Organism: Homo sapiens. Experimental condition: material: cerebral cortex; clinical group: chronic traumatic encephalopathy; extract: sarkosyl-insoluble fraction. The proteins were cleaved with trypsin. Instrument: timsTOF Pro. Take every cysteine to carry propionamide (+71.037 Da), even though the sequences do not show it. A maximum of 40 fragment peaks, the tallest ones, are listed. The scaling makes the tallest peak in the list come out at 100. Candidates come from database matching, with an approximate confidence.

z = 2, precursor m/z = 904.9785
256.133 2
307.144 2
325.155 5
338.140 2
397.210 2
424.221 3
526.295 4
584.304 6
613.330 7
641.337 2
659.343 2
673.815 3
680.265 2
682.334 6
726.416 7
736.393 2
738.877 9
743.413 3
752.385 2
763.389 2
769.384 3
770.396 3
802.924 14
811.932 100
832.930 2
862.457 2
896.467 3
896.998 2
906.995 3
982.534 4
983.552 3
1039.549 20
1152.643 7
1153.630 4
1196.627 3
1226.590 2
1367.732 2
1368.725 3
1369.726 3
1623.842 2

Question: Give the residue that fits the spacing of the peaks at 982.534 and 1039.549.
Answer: It works out to 57.015, which fits glycine (G) (residue mass 57.021).

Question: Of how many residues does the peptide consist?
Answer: 17 residues in total.

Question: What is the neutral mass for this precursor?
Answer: The value is 1807.942 Da, the product of (m/z − 1.00728) and 2.

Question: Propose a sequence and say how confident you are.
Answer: SVPGTSQLGQQLSEHLK, 99%

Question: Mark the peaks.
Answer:
* 811.932 = y15++
* 1039.549 = y9
* 802.924 = y15-H2O++
* 726.416 = y6
* 1152.643 = y10
* 613.330 = y5
* 584.304 = int(PGTSQL)
* 982.534 = y8
* 526.295 = y4
* 1196.627 = b12
* 1369.726 = y12 iso2
* 424.221 = b5-H2O
* 1368.725 = y12 iso1
* 896.467 = p-NH3++
* 770.396 = b8
* 1367.732 = y12
* 763.389 = y14++
* 752.385 = b8-H2O

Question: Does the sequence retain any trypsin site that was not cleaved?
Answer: No missed sites.

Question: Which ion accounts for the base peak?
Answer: The ion y15++ accounts for m/z 811.932: the last 15 residues (PGTSQLGQQLSEHLK), charge 2+.